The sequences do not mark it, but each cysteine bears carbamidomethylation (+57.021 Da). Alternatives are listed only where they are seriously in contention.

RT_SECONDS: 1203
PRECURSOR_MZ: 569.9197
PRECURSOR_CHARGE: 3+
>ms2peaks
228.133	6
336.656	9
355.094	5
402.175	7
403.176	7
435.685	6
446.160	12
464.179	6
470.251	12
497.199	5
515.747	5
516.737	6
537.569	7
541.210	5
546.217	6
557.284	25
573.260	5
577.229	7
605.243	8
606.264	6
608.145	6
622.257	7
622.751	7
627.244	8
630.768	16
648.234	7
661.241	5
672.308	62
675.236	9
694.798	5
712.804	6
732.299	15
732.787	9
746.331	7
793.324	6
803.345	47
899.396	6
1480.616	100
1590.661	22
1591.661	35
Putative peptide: VQGYDDNLMN[Deamidated]SHGTR, secure, 99%
PTMs: deamidation on N10 | Monoisotopic mass: 1706.7318 Da | Taxon: Brucella abortus | Neutral mass: 1706.737 Da
Identified fragments:
ion	m/z
y4	470.251
y5	557.284
y6	672.308
y6²⁺	336.656
y7	803.345
y7²⁺	402.175
y9²⁺	515.747
y10²⁺	573.260
y11²⁺	630.768
y13	1480.616
b2	228.133
y8-NH3	899.396
y11-NH3²⁺	622.257
y13-NH3²⁺	732.299
y14-H2O	1590.661
y14-NH3	1591.661
b5-NH3	546.217
b6-NH3	661.241
QGYD internal	464.179

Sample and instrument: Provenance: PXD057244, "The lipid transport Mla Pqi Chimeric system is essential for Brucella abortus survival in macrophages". Origin (species): Brucella abortus. The study characterises Mpc, a lipid transport complex with homology to the Mla and Pqi systems, in Brucella abortus, looking at its roles in envelope stress tolerance, macrophage survival and outer membrane vesicle lipid composition. This proteomics dataset is a Strep-tag pull-down of MpcA from a strain carrying chromosomal MpcA-StrepTag, used to identify its interaction partners. Cleaved with trypsin. Measured on timsTOF Pro.